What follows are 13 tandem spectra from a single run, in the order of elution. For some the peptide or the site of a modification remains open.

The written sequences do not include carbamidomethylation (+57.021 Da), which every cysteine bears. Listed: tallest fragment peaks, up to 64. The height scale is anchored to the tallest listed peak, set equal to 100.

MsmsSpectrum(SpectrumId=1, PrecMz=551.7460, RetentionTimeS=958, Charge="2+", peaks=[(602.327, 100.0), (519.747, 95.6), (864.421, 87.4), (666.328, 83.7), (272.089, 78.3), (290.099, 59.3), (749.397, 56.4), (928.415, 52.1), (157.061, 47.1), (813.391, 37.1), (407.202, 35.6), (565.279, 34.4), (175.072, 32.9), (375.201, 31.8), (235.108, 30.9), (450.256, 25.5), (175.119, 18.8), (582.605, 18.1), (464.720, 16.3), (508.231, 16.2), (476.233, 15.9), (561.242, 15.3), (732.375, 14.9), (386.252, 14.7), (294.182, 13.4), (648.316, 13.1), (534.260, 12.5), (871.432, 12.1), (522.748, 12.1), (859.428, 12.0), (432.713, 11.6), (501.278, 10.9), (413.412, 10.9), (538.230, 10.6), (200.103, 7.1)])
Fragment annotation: y3+ 450.256; y4+ 565.279; y5+ 666.328; y6+ 813.391; y6++ 407.202; y7+ 928.415; y7++ 464.720; y8++ 508.231; b2+ 175.072; b3+ 290.099; y3-CH4SO+ 386.252; y4-CH4SO+ 501.278; y5-CH4SO+ 602.327; y5-H2O+ 648.316; y6-CH4SO+ 749.397; y6-CH4SO++ 375.201; y7-CH4SO+ 864.421; y7-CH4SO++ 432.713; y8-CH4SO++ 476.233; b2-H2O+ 157.061; b3-H2O+ 272.089; precursor-CH4SO++ 519.747
Best match: SSDFTDRM[Oxidation]K
Conf.: almost certain, 99%
Other contenders: none in contention

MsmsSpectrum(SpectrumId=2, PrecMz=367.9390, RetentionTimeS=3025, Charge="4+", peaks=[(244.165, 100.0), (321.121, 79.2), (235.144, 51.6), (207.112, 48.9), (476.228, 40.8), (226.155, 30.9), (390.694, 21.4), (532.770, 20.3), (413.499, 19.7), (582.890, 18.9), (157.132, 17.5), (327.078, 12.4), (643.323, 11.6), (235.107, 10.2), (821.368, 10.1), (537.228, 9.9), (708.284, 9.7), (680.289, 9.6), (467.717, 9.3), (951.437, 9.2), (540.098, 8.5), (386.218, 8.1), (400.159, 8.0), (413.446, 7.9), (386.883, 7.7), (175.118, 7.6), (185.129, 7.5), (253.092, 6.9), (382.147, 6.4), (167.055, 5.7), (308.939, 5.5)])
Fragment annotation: y2+ 244.165; y5+ 643.323; y6++ 390.694; y8+ 951.437; y8++ 476.228; y9++ 532.770; y2-H2O+ 226.155; y8-NH3++ 467.717; a2+ 235.144; int(AL-CO) 157.132; int(AL) 185.129; int(YA-CO) 207.112; int(YA) 235.107; int(HD) 253.092
Best match: VYAALGNHDFHPK
Conf.: highly likely, 90%
Other contenders: none in contention

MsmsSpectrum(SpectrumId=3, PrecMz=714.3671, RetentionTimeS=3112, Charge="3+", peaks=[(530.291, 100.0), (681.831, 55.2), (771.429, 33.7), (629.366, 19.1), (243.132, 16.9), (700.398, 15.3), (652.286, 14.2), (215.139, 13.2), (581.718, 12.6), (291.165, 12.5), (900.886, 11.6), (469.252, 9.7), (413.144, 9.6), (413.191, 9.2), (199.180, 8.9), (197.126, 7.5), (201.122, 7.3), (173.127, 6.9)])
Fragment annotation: y3+ 291.165; y6+ 530.291; y7+ 629.366; y8+ 700.398; y9+ 771.429; b2+ 201.122; a2+ 173.127; int(PV) 197.126
Best match: LSASAAESPVAGGSGGAAAVPAAGSK
Conf.: about even, 60%
Other contenders: none in contention

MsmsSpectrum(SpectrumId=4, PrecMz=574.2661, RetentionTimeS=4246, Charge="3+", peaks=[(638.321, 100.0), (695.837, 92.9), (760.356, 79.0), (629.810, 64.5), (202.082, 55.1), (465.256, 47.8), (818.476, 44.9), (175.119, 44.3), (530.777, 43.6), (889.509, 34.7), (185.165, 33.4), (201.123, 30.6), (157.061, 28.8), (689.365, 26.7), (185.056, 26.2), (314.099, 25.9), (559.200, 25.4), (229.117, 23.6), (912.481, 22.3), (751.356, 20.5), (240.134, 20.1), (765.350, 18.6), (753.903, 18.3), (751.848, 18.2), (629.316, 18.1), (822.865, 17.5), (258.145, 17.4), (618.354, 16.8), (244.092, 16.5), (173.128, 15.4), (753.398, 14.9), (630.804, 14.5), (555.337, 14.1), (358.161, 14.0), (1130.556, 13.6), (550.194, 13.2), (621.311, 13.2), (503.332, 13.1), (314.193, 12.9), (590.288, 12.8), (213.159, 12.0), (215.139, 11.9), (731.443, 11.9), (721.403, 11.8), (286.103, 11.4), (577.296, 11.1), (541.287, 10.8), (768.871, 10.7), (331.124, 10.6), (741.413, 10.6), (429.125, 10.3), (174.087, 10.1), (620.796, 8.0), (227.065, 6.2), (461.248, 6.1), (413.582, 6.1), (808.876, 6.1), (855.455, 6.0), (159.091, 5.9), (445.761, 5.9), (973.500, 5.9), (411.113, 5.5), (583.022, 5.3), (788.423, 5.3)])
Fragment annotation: y1+ 175.119; y7++ 465.256; y8++ 530.777; y10++ 638.321; y11++ 695.837; y12++ 760.356; b2+ 202.082; b3+ 331.124; y2-NH3+ 314.193; y4-NH3+ 555.337; y5-NH3+ 741.413; y6-NH3+ 855.455; y7-NH3+ 912.481; y9-NH3+ 1130.556; y10-H2O++ 629.316; y10-NH3++ 629.810; y12-H2O++ 751.356; y12-NH3++ 751.848; b2-NH3+ 185.056; b3-NH3+ 314.099; b4-NH3+ 429.125; a2+ 174.087; int(NE) 244.092; immonium W 159.091
Best match: SNEDQSMGNWQIRR
Conf.: highly likely, 90%
Other contenders: none in contention

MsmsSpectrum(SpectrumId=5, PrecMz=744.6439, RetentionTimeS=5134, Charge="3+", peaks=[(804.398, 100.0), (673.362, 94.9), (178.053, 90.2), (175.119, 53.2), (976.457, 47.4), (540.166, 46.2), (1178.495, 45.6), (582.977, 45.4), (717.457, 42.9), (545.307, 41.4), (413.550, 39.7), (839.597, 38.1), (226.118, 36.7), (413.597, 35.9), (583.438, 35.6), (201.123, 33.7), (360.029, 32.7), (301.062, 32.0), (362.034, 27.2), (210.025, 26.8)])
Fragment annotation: y1+ 175.119; y4+ 545.307; y5+ 673.362; y6+ 804.398; y8+ 976.457; y10+ 1178.495
Best match: DNKDTFGEM[Oxidation]SDGDMQEQLR
Conf.: highly likely, 90%
Other contenders: none in contention

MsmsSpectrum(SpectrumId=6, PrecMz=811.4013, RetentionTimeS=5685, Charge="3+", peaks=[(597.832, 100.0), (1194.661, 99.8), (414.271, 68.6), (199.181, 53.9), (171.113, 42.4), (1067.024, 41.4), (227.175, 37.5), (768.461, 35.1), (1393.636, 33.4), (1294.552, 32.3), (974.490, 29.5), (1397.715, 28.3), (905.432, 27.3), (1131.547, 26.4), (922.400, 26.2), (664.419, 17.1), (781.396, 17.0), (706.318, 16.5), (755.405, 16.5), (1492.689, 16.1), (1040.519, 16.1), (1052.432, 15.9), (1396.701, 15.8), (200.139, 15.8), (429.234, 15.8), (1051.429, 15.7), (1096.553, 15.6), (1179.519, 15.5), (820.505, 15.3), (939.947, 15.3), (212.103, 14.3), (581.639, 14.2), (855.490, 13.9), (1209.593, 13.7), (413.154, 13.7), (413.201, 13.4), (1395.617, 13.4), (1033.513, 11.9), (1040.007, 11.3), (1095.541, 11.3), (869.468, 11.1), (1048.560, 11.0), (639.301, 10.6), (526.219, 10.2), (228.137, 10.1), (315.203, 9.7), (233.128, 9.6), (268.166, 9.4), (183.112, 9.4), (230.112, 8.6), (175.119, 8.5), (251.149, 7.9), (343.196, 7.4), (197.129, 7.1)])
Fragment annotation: y1+ 175.119; y5+ 706.318; y7+ 922.400; y8+ 1051.429; y8++ 526.219; y9+ 1179.519; y10+ 1294.552; y11+ 1393.636; y12+ 1492.689; y16++ 974.490; y18++ 1067.024; y19++ 1131.547; b2+ 171.113; b19-H2O++ 1040.519; int(TQL) 343.196; y8+ 13C 1052.432
Best match: AVEGQTQLLVVDKETDEELCR
Conf.: almost certain, 99%
Other contenders: none in contention

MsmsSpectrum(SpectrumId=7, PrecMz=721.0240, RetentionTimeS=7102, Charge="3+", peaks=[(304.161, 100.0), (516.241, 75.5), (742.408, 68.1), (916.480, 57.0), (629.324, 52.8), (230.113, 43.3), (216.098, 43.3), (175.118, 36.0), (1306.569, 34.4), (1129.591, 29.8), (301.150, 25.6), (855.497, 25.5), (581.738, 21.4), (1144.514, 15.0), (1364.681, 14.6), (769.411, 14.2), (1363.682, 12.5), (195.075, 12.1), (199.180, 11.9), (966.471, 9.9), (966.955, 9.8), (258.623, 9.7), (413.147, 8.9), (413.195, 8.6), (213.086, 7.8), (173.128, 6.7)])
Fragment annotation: y1+ 175.118; y2+ 304.161; y4+ 516.241; y4++ 258.623; y5+ 629.324; y6+ 742.408; y7+ 855.497; y11+ 1363.682; y16++ 966.471; b2+ 230.113; b3+ 301.150; b11+ 1306.569; b2-NH3+ 213.086; y11+ 13C 1364.681
Best match: TQAVFNHTEDYILLPDER
Conf.: almost certain, 99%
Other contenders: none in contention

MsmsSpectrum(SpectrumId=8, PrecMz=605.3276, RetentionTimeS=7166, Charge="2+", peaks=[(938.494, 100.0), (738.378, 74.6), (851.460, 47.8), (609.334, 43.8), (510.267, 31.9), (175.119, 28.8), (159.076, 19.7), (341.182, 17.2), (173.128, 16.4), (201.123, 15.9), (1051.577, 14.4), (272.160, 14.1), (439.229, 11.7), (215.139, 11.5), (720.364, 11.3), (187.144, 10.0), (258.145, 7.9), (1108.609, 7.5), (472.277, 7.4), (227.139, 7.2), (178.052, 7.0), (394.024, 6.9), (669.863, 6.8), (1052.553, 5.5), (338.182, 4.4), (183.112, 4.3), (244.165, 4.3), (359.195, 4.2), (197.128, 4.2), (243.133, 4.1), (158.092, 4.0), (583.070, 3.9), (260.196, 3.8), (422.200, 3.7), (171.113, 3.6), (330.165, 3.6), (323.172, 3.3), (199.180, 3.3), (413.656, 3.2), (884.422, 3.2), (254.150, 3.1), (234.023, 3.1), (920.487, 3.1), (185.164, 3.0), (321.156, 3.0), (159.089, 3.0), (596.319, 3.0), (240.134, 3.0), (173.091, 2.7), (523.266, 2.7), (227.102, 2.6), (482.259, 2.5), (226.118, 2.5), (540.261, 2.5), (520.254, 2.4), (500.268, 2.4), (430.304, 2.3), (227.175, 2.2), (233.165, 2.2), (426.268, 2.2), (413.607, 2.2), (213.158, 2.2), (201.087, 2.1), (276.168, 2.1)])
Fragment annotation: y1+ 175.119; y2+ 338.182; y3+ 439.229; y4+ 510.267; y5+ 609.334; y6+ 738.378; y7+ 851.460; y8+ 938.494; y9+ 1051.577; y10+ 1108.609; b2+ 159.076; b3+ 272.160; b4+ 359.195; b5+ 472.277; y1-NH3+ 158.092; y2-NH3+ 321.156; y3-NH3+ 422.200; y6-H2O+ 720.364; y8-H2O+ 920.487; b3-H2O+ 254.150; b4-H2O+ 341.182; a3+ 244.165; precursor-H2O++ 596.319; int(GL) 171.113; int(AT) 173.091; int(LS-CO) 173.128; int(LS-H2O) 183.112; int(LS) 201.123; int(LE-CO) 215.139; int(GLS-H2O) 240.134; int(LE) 243.133; int(GLS) 258.145; int(SLE) 330.165
Best match: TGLSLEVATYR
Conf.: almost certain, 99%
Other contenders: none in contention

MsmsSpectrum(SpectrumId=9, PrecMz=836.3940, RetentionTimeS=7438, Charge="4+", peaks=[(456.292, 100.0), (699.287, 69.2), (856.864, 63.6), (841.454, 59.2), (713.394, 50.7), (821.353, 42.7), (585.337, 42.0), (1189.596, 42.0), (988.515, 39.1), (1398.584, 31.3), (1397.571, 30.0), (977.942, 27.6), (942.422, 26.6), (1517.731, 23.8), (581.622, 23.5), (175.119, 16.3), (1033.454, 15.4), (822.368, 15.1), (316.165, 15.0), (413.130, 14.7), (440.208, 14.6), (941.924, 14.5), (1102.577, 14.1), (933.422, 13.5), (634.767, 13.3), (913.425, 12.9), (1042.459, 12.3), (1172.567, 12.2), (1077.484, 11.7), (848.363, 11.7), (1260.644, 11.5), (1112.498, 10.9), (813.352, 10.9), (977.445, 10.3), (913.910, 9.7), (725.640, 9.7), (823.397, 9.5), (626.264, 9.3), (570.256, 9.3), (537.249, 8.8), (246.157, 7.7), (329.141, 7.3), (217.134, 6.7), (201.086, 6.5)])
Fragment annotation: y1+ 175.119; y2+ 246.157; y4+ 456.292; y5+ 585.337; y6+ 713.394; y7+ 841.454; y8+ 988.515; y9+ 1102.577; y10+ 1189.596; y11+ 1260.644; y14+ 1517.731; b4+ 537.249; b8++ 440.208; b10++ 570.256; b11++ 634.767; b12+ 1397.571; b12++ 699.287; b14++ 821.353; b15++ 856.864; b16++ 913.425; b17++ 941.924; b18++ 977.445; b20++ 1077.484; y10-NH3+ 1172.567; b11-NH3++ 626.264; b15-NH3++ 848.363; b17-NH3++ 933.422; b19-NH3++ 1033.454; b21-NH3++ 1112.498; int(AE) 201.086; int(PFA) 316.165; b17++ 13C 942.422; b12+ 13C 1398.584
Best match: QRDHGEVGMEEEPFALGAEASNFQQEPIAR
Conf.: almost certain, 99%
Other contenders: none in contention

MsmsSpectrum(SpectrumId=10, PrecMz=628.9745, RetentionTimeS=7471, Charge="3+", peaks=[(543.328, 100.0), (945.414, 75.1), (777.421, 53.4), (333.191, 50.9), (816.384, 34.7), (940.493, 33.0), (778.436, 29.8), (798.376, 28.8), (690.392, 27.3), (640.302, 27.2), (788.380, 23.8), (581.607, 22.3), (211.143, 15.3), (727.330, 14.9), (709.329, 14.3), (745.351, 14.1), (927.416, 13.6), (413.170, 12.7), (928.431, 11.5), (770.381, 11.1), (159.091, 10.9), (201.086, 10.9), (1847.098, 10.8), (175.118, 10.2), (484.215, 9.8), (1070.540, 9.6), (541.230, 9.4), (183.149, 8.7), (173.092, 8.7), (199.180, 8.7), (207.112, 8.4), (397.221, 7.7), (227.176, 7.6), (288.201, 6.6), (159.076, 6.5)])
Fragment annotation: y2+ 333.191; y4+ 543.328; y5+ 690.392; y6+ 777.421; y7+ 940.493; b7+ 745.351; b8+ 816.384; b9+ 945.414; b4-H2O+ 484.215; b5-H2O+ 541.230; b6-H2O+ 640.302; b7-H2O+ 727.330; b8-H2O+ 798.376; b9-H2O+ 927.416; int(SA) 159.076; int(AE-CO) 173.092; int(PL-CO) 183.149; int(AE) 201.086; int(PL) 211.143; int(PLW) 397.221; immonium W 159.091
Best match: ETDRGVSAEYSFPLWK
Conf.: highly likely, 90%
Other contenders: none in contention

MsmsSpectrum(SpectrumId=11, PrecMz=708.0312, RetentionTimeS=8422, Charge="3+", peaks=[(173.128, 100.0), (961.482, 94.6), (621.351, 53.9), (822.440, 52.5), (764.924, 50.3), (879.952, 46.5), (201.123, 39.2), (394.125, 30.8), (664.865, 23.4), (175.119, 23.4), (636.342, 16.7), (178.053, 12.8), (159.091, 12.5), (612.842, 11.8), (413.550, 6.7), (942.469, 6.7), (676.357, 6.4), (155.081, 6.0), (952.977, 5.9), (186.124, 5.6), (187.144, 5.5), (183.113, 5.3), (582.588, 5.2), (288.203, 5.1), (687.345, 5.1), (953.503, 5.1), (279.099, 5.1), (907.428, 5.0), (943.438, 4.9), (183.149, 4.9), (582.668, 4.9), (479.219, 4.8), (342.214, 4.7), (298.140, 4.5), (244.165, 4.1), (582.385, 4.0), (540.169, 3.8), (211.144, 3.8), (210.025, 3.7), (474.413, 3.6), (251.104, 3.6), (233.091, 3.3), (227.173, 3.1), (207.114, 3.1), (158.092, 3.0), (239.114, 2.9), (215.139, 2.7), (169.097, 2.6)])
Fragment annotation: y1+ 175.119; y12++ 621.351; y13++ 664.865; y15++ 764.924; y16++ 822.440; y17++ 879.952; y18++ 961.482; b2+ 201.123; b4+ 479.219; y1-NH3+ 158.092; y12-NH3++ 612.842; y18-NH3++ 952.977; b2-H2O+ 183.113; a2+ 173.128; int(PG) 155.081; int(PL-CO) 183.149; int(LT-CO) 187.144; int(PL) 211.144; int(LT) 215.139; int(YD-CO) 251.104; int(YD) 279.099; int(YDD) 394.125
Best match: SIYDDISSPGLGSTPLTSRR
Conf.: highly likely, 90%
Other contenders: none in contention

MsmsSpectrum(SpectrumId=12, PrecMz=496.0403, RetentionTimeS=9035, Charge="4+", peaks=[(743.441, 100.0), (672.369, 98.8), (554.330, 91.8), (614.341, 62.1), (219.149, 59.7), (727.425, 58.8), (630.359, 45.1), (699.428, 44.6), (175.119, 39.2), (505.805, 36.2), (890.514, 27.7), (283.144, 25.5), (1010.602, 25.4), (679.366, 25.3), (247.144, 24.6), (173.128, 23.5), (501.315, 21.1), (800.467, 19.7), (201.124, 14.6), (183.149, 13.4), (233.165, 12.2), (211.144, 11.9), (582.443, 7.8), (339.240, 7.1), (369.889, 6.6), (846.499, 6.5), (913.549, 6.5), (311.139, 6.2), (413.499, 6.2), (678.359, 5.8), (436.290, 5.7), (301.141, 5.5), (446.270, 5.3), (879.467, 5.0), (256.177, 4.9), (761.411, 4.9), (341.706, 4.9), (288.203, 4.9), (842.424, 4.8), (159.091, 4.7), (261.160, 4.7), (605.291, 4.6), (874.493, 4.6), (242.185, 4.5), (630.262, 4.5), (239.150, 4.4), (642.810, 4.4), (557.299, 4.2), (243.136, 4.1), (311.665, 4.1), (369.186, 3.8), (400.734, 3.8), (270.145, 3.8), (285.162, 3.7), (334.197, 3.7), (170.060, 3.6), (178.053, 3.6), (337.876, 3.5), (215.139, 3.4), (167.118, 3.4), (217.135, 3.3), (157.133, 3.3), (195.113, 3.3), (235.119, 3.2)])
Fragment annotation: y1+ 175.119; y4+ 446.270; y6+ 672.369; y7+ 800.467; y7++ 400.734; y8+ 913.549; y9+ 1010.602; y9++ 505.805; y10++ 554.330; y10+++ 369.889; b2+ 256.177; b5+ 614.341; b6+ 727.425; b7+ 874.493; y5-H2O+ 557.299; b2-NH3+ 239.150; a6+ 699.428; a7+ 846.499; int(PP-CO) 167.118; int(TV-CO) 173.128; int(PL-CO) 183.149; int(PP) 195.113; int(TV) 201.124; int(PL) 211.144; int(LF-CO) 233.165; int(LK) 242.185; int(LF) 261.160; int(PLK) 339.240; int(PPLK) 436.290
Best match: VRFPNLFPPLKPETVAR
Conf.: almost certain, 99%
Other contenders: none in contention

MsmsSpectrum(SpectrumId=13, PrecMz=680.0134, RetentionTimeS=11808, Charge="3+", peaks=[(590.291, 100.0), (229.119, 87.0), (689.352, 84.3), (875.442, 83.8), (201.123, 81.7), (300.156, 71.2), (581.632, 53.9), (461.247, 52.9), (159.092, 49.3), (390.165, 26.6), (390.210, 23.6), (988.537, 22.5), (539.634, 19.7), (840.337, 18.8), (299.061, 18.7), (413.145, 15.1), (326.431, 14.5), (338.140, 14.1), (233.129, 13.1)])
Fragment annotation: y3+ 390.210; y4+ 461.247; y5+ 590.291; y6+ 689.352; y7+ 875.442; y8+ 988.537; b2+ 229.119; b3+ 300.156; a2+ 201.123; int(PYE) 390.165; immonium W 159.092
Best match: DLALFTPYEIWVEATNR
Conf.: almost certain, 99%
Other contenders: none in contention

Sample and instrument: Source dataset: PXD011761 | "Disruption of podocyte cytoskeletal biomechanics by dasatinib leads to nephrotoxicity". Species sampled: Mus musculus. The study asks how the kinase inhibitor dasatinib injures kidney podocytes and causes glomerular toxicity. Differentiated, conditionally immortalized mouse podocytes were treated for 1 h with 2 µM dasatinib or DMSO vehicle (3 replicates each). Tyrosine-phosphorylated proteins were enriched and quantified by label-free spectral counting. Lysates were immunoprecipitated with anti-phosphotyrosine beads, run on SDS-PAGE and digested in-gel with trypsin. Peptides were separated on a nanoLC C18 column (205 min gradient) and analysed on a Q Exactive in positive mode with data-dependent MS/MS. Sample details: strain: conditionally immortalized mouse podocyte line; material: differentiated podocytes (cultured cells); treatment: dasatinib; dose: 2 µM; time: 1 h treatment; extract: phosphotyrosine immunoprecipitation, in-gel trypsin digest. Proteolysis: trypsin. The mass spectrometer used for acquisition was Q Exactive.